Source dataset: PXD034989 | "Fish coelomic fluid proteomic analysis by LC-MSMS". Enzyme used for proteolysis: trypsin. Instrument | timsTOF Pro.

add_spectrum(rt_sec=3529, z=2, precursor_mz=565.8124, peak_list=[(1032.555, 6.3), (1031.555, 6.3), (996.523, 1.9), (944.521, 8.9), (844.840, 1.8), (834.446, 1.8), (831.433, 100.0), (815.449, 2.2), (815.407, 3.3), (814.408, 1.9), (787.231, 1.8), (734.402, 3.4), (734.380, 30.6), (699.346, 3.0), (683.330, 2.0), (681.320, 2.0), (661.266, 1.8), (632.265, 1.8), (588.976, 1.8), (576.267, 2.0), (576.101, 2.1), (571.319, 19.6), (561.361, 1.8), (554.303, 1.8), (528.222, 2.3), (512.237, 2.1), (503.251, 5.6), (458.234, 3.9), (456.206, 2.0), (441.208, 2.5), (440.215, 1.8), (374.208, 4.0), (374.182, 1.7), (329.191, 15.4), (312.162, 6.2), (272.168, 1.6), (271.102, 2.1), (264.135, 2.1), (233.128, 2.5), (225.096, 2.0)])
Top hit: VSLPYLEGPR (99%)
Chemical formula: C52H83N13O15
Monoisotopic mass: 1129.6132 Da
Mass error: -2.6 ppm
Explained intensity: 80%
Backbone bonds with an ion: 8 of 9
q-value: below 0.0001
Precursor neutral mass: 1129.610 Da
Order not shown by the fragments: P9-R10
Peak annotations:
* 272.168 = y2
* 312.162 = y3-NH3
* 329.191 = y3
* 374.208 = internal LPY
* 441.208 = y4-NH3
* 458.234 = y4
* 503.251 = internal PYLE
* 571.319 = y5
* 734.380 = y6
* 814.408 = y7-NH3
* 831.433 = y7
* 944.521 = y8
* 1031.555 = y9
* 1032.555 = y9 isotope